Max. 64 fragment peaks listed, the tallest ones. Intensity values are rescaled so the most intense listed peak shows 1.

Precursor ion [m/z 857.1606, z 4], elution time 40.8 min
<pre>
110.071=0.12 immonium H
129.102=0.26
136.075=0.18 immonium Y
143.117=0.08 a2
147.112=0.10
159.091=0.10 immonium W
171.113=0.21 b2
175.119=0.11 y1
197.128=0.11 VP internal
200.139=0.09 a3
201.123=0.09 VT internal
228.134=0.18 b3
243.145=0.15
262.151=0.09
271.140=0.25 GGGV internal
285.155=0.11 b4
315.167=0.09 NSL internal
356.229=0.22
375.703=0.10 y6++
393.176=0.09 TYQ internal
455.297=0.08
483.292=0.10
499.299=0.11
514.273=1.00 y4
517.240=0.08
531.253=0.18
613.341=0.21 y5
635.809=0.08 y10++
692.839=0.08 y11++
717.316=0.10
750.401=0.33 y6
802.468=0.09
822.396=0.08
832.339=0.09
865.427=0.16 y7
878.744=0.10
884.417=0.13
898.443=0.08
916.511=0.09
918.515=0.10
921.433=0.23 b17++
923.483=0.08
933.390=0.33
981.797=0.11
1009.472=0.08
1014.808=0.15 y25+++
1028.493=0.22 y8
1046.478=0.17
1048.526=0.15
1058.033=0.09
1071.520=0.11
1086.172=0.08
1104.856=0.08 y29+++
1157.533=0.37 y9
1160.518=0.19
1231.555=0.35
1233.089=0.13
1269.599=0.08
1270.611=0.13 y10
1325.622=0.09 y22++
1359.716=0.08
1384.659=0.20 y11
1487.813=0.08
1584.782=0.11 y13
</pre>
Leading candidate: IGGGVTYQWGEHNQNSLSINIEYDHVPNQR
Assignment confidence: confident
Other possibilities: nothing close
Modifications: none
Calculated monoisotopic mass: 3424.6185 Da
Explained intensity: 55%
Cleavages seen: 16 of 29
Precursor neutral mass: 3424.613 Da
Likely co-fragmented peptide: VGVNIANITDADGPDSR, 2+, precursor 857.42. Ions: y2 262.151, b5 483.292, y5 531.253, y7 717.316, y8 832.339, y9 933.390, y10 1046.478, y11 1160.518, y12 1231.555

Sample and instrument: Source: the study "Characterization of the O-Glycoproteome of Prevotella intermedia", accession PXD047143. Sampled organism(s): Prevotella intermedia ATCC 25611 = DSM 20706. The digestion used trypsin. Data acquired on Orbitrap Fusion Lumos.